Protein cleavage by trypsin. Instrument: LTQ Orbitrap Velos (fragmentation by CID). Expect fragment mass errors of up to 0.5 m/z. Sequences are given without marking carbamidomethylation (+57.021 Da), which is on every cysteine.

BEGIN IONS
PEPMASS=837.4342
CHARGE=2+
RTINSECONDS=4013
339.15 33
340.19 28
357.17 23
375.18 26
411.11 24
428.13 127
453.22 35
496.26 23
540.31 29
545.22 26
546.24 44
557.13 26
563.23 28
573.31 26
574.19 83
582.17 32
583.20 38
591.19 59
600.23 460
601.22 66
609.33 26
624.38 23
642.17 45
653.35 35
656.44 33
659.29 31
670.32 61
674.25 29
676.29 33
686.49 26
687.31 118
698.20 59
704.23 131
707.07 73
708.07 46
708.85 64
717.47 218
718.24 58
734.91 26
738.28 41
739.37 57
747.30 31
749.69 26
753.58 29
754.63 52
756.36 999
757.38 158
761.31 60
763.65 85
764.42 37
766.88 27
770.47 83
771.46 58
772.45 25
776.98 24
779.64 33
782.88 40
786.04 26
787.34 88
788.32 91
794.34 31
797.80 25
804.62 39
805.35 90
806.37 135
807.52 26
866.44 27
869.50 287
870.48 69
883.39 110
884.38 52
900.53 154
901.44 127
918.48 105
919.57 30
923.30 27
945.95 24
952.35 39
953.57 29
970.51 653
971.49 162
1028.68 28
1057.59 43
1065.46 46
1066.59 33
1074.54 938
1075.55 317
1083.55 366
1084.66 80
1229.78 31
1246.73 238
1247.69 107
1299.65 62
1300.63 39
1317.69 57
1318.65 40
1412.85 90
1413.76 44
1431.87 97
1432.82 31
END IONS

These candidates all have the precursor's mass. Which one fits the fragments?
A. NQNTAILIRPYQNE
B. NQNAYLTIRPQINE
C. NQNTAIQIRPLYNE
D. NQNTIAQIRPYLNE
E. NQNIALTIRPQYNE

Option B: NQNAYLTIRPQINE. Matched b and y ions by option: 12 for A, 21 for B, 13 for C, 14 for D and 9 for E.

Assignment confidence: firm, 99%
Assigned peaks: {"y3+": 375.18, "y5+": 600.23, "y6+": 756.36, "y7+": 869.50, "y8+": 970.51, "y9+": 1083.55, "y10+": 1246.73, "y11+": 1317.69, "y12+": 1431.87, "b4+": 428.13, "b5+": 591.19, "b6+": 704.23, "b7+": 805.35, "b8+": 918.48, "b9+": 1074.54, "b12+": 1412.85, "y5-NH3+": 583.20, "y6-NH3+": 739.37, "b3-H2O+": 339.15, "b4-NH3+": 411.11, "b5-NH3+": 574.19, "b6-NH3+": 687.31, "b7-H2O+": 787.34, "b7-NH3+": 788.32, "b8-H2O+": 900.53, "b9-NH3+": 1057.59, "a5+": 563.23, "a6+": 676.29, "y5+ M+1": 601.22, "y6+ M+1": 757.38, "y7+ M+1": 870.48, "b8+ M+1": 919.57, "y8+ M+1": 971.49, "b9+ M+1": 1075.55, "y9+ M+1": 1084.66, "y10+ M+1": 1247.69, "y11+ M+1": 1318.65, "y12+ M+1": 1432.82}